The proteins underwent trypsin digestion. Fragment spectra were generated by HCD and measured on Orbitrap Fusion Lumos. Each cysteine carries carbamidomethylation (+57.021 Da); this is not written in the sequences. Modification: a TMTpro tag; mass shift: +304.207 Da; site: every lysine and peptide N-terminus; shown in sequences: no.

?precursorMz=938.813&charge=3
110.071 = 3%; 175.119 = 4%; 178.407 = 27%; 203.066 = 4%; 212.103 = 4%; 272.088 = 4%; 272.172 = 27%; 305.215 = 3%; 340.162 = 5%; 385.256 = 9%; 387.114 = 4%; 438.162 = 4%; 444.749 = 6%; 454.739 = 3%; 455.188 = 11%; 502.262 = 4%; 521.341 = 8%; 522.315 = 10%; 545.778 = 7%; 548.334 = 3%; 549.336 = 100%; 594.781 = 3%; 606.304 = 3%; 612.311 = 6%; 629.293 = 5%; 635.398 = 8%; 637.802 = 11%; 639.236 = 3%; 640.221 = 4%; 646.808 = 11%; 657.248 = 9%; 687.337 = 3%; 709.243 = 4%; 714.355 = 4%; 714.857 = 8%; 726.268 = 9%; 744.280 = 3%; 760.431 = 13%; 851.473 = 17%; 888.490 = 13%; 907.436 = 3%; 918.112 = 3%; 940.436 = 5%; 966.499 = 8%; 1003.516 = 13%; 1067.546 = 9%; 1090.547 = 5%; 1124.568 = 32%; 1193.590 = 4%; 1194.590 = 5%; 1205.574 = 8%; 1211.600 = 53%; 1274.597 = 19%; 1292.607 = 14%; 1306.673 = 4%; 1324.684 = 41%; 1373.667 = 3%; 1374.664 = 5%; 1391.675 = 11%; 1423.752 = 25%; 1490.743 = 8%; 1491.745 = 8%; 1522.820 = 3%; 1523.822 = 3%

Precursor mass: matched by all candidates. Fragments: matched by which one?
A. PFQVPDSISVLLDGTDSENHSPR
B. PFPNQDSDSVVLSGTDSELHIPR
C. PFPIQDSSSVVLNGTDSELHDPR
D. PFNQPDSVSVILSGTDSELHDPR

Best fit: B
Per candidate, the matched b and y ions number 3 for A, 23 for B, 3 for C and 6 for D.

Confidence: 0.99
Identified fragments: 549.336 [b2+]; 1211.600 [y11+]; 1324.684 [y12+]; 1124.568 [y10+]; 272.172 [y2+]; 1423.752 [y13+]; 1274.597 [b9-H2O+]; 851.473 [y7+]; 1292.607 [b9+]; 1003.516 [b6+]; 760.431 [b4+]; 888.490 [b5+]; 455.188 [internal-PNQD]; 1391.675 [b10+]; 522.315 [y4+]; 657.248 [internal-PNQDSD]; 385.256 [y3+]; 1067.546 [y9+]; 1205.574 [b8+]; 1491.745 [b11+ 13C]; 1490.743 [b11+]; 635.398 [y5+]; 521.341 [a2+]; 966.499 [y8+]; 1090.547 [b7+]; 1374.664 [b10-H2O+ 13C]; 1194.590 [y11-H2O+ 13C]; 340.162 [internal-PNQ]; 1306.673 [y12-H2O+]; 212.103 [internal-PN]; 1193.590 [y11-H2O+]; 175.119 [y1+]; 203.066 [internal-DS]; 110.071 [imm H]; 606.304 [y11++]; 1523.822 [y14+ 13C]; 1373.667 [b10-H2O+]; 305.215 [tag ion]; 1522.820 [y14+]